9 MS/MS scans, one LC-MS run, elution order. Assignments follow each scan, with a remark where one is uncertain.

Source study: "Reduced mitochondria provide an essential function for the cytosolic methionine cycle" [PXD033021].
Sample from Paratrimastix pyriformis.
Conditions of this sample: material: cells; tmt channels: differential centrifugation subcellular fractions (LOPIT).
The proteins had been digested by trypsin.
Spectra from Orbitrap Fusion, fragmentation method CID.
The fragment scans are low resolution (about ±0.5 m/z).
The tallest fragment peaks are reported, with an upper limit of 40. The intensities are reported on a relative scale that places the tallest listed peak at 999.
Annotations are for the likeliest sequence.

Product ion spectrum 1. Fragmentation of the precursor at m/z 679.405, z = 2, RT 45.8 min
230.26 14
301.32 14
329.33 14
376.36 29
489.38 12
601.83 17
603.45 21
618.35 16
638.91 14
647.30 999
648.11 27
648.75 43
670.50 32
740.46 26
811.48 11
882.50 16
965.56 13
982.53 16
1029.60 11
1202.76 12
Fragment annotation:
y1	376.36
y2	489.38
y3	603.45
b4	618.35
parent-H2O(2+)	670.50
y4	740.46
b7-NH3	965.56
b7	982.53
Possible peptides:
  (+229.16)-VM(+15.99)AAHNIK(+229.16), 90%
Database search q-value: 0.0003
Protein: Pyruvate, phosphate dikinase (PPDK, A0SNX6)
Precursor neutral mass: 1356.795 Da
Residues the ladder does not order: V1-A4

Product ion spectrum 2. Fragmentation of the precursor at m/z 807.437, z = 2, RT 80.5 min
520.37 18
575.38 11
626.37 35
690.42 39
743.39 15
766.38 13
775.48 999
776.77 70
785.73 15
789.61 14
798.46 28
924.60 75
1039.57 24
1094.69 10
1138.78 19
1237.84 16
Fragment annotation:
y3	520.37
b3	575.38
b4	690.42
parent-H2O(2+)	798.46
y7	924.60
y8	1039.57
b8	1094.69
Possible peptides:
  (+229.16)-M(+15.99)VVDSSMVSGK(+229.16), 90%
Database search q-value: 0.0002
Protein: Tenascin (PAPYR_951, A0ABQ8UT77)
Precursor neutral mass: 1612.859 Da
Residues the ladder does not order: M1-V3, S5-V8, S9-K11

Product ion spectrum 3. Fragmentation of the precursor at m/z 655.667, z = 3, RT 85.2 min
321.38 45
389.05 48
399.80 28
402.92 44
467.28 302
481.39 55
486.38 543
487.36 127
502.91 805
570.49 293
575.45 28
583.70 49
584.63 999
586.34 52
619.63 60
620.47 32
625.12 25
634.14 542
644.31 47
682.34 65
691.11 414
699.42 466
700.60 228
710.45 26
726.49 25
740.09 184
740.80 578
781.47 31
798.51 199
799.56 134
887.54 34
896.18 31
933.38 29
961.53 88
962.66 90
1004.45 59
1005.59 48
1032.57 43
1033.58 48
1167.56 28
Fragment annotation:
b3(2+)	321.38
y7(2+)	399.80
b4(2+)	402.92
b5(2+)	467.28
y4	486.38
y4+i	487.36
b6(2+)	502.91
b7-H2O(2+)	575.45
b7(2+)	584.63
b8(2+)	634.14
b9(2+)	691.11
y6	699.42
y6+i	700.60
b10(2+)	740.80
y7-NH3	781.47
y7	798.51
b13(2+)	896.18
b5	933.38
y8	961.53
b6	1004.45
b6+i	1005.59
y9	1032.57
b7	1167.56
Possible peptides:
  (+229.16)-HNC(+57.02)YEAYVNVPTLR, 99%
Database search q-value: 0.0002
Protein: Exosome complex exonuclease RRP44 (PAPYR_4419, A0ABQ8ULG3)
Precursor neutral mass: 1963.979 Da
Residues the ladder does not order: H1-C3, P11-L13

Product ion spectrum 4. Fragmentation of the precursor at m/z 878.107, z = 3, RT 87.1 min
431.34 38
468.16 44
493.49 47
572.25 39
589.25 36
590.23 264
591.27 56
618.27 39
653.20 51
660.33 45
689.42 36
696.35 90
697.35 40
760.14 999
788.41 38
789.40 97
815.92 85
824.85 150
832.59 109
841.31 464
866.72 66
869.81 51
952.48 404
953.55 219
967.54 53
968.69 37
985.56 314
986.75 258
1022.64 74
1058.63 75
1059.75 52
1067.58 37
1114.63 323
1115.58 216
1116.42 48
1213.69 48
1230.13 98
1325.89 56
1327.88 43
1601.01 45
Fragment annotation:
y8(2+)	493.49
b4-H2O	572.25
b4	590.23
b4+i	591.27
y5	660.33
b15(2+)	760.14
y6	789.40
b16(2+)	824.85
y16-NH3(2+)	832.59
y16(2+)	841.31
b8	952.48
b8+i	953.55
y8-H2O	967.54
y8-H2O+i	968.69
y8	985.56
y9	1114.63
y9+i	1115.58
y10	1213.69
Possible peptides:
  (+229.16)-DASSPPPAPGAGANVEPVEEDQIR, 90%
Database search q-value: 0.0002
Protein: Vacuolar protein sorting-associated protein 35 (PAPYR_12477, A0ABQ8U1U7)
Precursor neutral mass: 2631.299 Da
Residues the ladder does not order: D1-S4, P5-A8, P9-N14, P17-V18, E20-R24

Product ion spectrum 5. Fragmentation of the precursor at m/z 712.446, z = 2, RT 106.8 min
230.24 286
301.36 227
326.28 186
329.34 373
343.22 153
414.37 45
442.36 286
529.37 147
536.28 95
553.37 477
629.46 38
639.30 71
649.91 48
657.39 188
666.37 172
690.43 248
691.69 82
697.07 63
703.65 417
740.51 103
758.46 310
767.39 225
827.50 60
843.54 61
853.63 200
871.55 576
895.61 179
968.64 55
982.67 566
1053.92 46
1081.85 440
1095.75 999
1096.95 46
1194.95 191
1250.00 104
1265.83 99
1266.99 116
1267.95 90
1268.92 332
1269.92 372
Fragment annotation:
a1	301.36
y3-NH3	326.28
b1	329.34
y3	343.22
a2	414.37
b2	442.36
b3	529.37
y5-NH3	536.28
y5	553.37
a4	629.46
b4-H2O	639.30
b4	657.39
y6	666.37
parent-H2O(2+)	703.65
b5-H2O	740.51
b5	758.46
y7	767.39
a6	843.54
b6-H2O	853.63
b6	871.55
y8	895.61
b7	968.64
y9	982.67
b8	1081.85
y10	1095.75
y10+i	1096.95
Possible peptides:
  (+229.16)-VLSQTLPLPAR, 99%
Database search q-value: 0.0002
Protein: U3 small nucleolar RNA-associated protein 5 (PAPYR_4432, A0ABQ8UPP3)
Precursor neutral mass: 1422.877 Da
Residues the ladder does not order: P9-R11

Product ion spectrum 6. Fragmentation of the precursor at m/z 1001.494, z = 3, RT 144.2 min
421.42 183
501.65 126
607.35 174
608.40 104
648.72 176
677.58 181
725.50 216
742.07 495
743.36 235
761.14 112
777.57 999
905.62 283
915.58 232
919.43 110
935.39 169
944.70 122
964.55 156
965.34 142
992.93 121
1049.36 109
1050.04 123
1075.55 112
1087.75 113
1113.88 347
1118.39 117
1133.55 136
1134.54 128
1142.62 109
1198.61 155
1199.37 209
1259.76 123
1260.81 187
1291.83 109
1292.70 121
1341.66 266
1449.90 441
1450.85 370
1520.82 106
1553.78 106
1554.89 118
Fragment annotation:
y3	421.42
y4	607.35
b10(2+)	677.58
y12(2+)	725.50
b11(2+)	742.07
y13(2+)	761.14
y6	777.57
y7	905.62
b6	919.43
y16(2+)	935.39
b15(2+)	964.55
b18(2+)	1113.88
b8	1133.55
b20(2+)	1198.61
b21(2+)	1291.83
y12	1449.90
y12+i	1450.85
y13	1520.82
b12	1553.78
b12+i	1554.89
Possible peptides:
  (+229.16)-HGFGC(+57.02)MTIYGEAPNYAVQGLWVFR, 90%
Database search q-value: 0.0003
Protein: DNA helicase (PAPYR_5678, A0ABQ8ULA4)
Precursor neutral mass: 3001.460 Da
Residues the ladder does not order: H1-M6, T7-I8, Y9-G10, P13-Y15, A16-V17, G19-L20, V22-R24

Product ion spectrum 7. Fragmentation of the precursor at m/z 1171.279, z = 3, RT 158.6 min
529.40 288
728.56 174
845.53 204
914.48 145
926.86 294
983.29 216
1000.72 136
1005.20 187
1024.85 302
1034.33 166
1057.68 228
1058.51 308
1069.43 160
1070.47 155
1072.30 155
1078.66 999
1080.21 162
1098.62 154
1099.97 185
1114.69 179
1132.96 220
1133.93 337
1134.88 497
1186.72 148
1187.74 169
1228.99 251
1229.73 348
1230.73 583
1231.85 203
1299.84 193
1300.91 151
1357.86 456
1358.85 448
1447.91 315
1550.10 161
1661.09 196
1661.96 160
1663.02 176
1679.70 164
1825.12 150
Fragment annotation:
b3	529.40
b6	914.48
b14(2+)	926.86
b15(2+)	983.29
y10	1000.72
b16-H2O(2+)	1024.85
y11	1057.68
b8	1114.69
y12	1186.72
b9	1229.73
y13	1299.84
y13+i	1300.91
b10	1357.86
b10+i	1358.85
y28(2+)	1550.10
Possible peptides:
  (+229.16)-LADAWQSLDQPPHYLTFLEGSGAALQQAVR, 90%
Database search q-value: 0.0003
Protein: HECT E3 ubiquitin ligase (PAPYR_1323, A0ABQ8UTH5)
Precursor neutral mass: 3510.815 Da
Residues the ladder does not order: L1-A2, A4-Q6, S7-L8, P11-Y14, T16-F17, S21-R30

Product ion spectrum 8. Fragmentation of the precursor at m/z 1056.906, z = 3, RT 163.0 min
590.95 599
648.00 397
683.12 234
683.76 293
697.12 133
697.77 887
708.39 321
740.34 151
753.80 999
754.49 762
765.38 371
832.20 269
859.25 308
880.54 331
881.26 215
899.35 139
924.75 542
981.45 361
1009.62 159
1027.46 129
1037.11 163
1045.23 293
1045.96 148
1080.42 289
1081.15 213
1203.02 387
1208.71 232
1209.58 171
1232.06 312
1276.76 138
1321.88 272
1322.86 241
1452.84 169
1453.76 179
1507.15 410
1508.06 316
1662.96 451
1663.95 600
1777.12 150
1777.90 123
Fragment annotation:
b6(2+)	590.95
b7(2+)	648.00
b8(2+)	697.77
b4	708.39
y7	765.38
y15(2+)	832.20
b11(2+)	859.25
y8	880.54
b12(2+)	924.75
b13(2+)	981.45
y9	1009.62
b14(2+)	1045.23
y10 or b15(2+)	1080.42
b17(2+)	1203.02
y11	1208.71
y11+i	1209.58
y12	1321.88
y12+i	1322.86
y13	1452.84
y13+i	1453.76
b9	1507.15
b9+i	1508.06
y15	1662.96
Possible peptides:
  (+229.16)-SYIDK(+229.16)DNVLPLMLQAEDFGSSVLR, 99%
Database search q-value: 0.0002
Protein: Importin subunit alpha-1a (PAPYR_1830, A0ABQ8UVE2)
Precursor neutral mass: 3167.696 Da
Residues the ladder does not order: S1-D4, K5-D6, P10-L11, F18-R24

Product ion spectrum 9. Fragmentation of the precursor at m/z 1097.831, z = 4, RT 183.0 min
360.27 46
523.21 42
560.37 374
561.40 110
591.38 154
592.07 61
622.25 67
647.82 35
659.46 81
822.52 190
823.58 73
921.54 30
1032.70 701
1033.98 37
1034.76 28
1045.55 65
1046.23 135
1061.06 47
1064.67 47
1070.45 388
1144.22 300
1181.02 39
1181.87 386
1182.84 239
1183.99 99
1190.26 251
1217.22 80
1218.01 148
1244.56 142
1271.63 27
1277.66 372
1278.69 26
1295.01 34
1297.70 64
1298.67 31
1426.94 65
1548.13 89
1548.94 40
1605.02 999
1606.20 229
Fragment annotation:
y3 or b3	560.37
y8(2+)	591.38
y9(2+)	647.82
y4	659.46
y5	822.52
y5+i	823.58
y6	921.54
b18(2+)	1045.55
y8	1181.87
y8+i	1182.84
b21(2+)	1217.22
b26(2+)	1548.13
Possible peptides:
  (+229.16)-GLC(+57.02)IIAGDISPIDVVSHIPVFC(+57.02)EENEIPYVYVPSK(+229.16), 60%
Precursor neutral mass: 4387.295 Da